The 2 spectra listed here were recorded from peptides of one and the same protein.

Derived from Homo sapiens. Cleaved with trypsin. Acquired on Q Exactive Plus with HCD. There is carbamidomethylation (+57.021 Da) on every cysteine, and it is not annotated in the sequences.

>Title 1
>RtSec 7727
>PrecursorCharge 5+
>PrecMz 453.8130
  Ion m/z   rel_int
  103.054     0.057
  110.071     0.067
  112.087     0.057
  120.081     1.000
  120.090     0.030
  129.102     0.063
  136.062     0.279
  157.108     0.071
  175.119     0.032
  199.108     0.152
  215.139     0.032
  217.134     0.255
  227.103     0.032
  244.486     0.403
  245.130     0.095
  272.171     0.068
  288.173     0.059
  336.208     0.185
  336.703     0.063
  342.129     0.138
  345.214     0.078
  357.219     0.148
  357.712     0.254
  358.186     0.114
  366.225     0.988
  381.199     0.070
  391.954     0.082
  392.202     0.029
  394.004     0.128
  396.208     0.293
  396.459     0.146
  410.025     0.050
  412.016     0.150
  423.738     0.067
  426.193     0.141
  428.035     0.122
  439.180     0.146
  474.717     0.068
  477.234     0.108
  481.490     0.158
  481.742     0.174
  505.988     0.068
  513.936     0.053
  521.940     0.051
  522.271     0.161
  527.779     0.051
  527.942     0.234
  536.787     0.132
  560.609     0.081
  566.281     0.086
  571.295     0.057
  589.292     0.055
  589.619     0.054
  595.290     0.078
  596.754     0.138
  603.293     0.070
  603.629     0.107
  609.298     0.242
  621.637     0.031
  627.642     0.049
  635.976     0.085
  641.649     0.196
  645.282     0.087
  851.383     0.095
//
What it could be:
  FPPEDFRHS(ph)PEDFRRPR (prob. 0.99)
What each peak is: {"immonium H": 110.07, "immonium R-NH3": 112.09, "immonium F": 120.08, "y(1)-H2O": 157.11, "y(1)": 175.12, "internal PE-CO": 199.11, "a(2)": 217.13, "internal PE": 227.10, "y(5)+++": 244.49, "b(2)": 245.13, "y(2)": 272.17, "internal PED": 342.13, "y(5)-NH3++": 357.71, "y(8)+++": 358.19, "y(5)++": 366.23, "y(6)++": 423.74, "internal PPED": 439.18, "y(8)-H2O++": 527.78, "y(8)++": 536.79, "y(12)+++": 560.61, "y(9)-H3PO4++": 571.30}

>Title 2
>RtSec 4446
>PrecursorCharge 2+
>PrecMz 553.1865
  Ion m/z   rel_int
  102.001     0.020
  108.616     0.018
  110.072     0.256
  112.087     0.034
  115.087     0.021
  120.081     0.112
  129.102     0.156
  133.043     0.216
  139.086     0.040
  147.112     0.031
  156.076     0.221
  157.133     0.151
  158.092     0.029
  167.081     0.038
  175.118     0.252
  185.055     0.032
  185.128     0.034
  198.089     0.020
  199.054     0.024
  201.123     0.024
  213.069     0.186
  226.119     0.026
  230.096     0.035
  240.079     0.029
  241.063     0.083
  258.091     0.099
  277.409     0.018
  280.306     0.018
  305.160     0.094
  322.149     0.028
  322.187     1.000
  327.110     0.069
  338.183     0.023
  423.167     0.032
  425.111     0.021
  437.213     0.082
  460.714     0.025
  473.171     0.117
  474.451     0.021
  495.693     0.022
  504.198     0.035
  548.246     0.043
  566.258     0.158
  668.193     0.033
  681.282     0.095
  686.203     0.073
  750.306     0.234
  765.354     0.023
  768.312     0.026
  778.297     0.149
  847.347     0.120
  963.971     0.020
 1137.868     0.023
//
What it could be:
  CPS(ph)DEDFR (prob. 0.99)
What each peak is: {"immonium R-NH3": 112.09, "immonium F": 120.08, "a(1)": 133.04, "y(1)-NH3": 158.09, "y(1)": 175.12, "a(2)": 230.10, "b(2)-H2O": 240.08, "b(2)": 258.09, "y(2)-NH3": 305.16, "y(2)": 322.19, "b(3)-H3PO4": 327.11, "y(3)": 437.21, "y(7)++": 473.17, "precursor-H3PO4++": 504.20, "y(4)-H2O": 548.25, "y(4)": 566.26, "y(5)": 681.28, "b(6)-H3PO4": 686.20, "y(6)-H3PO4": 750.31}

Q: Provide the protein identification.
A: RNA-binding protein 12B (RBM12B, Q8IXT5).

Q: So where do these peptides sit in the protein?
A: FPPEDFRHSPEDFRRPR (567-583), CPSDEDFR (837-844).

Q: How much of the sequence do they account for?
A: 25 of 1001 residues, which is 2%.